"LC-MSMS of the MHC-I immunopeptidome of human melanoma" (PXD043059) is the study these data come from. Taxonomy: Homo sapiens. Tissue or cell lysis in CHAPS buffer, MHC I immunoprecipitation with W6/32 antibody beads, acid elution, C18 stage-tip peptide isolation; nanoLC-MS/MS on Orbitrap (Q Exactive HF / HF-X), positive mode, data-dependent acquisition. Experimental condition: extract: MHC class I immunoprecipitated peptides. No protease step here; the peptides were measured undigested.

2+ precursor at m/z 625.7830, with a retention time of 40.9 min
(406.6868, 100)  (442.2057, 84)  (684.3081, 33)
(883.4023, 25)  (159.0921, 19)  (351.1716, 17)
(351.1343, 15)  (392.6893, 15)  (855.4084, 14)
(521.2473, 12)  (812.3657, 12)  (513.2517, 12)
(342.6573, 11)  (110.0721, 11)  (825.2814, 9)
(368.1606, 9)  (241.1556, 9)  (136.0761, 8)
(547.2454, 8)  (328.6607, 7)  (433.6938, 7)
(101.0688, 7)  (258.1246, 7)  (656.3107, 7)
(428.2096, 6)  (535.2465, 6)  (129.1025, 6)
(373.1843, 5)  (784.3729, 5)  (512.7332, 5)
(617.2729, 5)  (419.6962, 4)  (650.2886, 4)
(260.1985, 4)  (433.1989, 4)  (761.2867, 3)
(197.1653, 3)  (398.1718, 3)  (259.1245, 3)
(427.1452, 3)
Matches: {"RTDSSHQAWY": 0.99}
Mods: none
Formula: C54H75N17O18
Error: +3.1 ppm
Explained intensity: 72%
Protein: Ras GTPase-activating protein 2 (RASA2, Q15283)
Species: Homo sapiens
Observed mass: 1249.551 Da
Residues whose order the peaks leave open: R1-D3
Ion assignments:
m/z 368.1606: y2
m/z 373.1843: b3
m/z 547.2454: b5
m/z 684.3081: b6
m/z 342.6573: b6++
m/z 812.3657: b7
m/z 406.6868: b7++
m/z 883.4023: b8
m/z 442.2057: b8++
m/z 535.2465: b9++
m/z 398.1718: b7-NH3++
m/z 433.1989: b8-H2O++
m/z 433.6938: b8-NH3++
m/z 656.3107: a6
m/z 784.3729: a7
m/z 855.4084: a8
m/z 617.2729: parent-NH3++
m/z 258.1246: int. AW
m/z 110.0721: imm. H
m/z 136.0761: imm. Y
m/z 159.0921: imm. W